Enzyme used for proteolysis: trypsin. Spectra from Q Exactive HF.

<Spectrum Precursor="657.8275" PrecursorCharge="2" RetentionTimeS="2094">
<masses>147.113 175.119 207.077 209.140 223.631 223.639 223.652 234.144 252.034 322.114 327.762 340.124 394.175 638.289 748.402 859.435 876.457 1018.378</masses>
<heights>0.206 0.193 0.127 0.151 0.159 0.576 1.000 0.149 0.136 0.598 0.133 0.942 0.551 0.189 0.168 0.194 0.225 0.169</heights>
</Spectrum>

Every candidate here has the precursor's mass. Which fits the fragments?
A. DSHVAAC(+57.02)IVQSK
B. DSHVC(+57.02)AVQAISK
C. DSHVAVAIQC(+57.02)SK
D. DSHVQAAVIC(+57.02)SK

It is D, DSHVQAAVIC(+57.02)SK. How many b and y ions match? 4 for A, 4 for B, 5 for C and 7 for D.

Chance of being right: 99%
What each peak is: 147.113 (y1), 234.144 (y2), 322.114 (b3-18), 340.124 (b3), 394.175 (y3), 638.289 (b6), 748.402 (y7), 859.435 (y8-17), 876.457 (y8)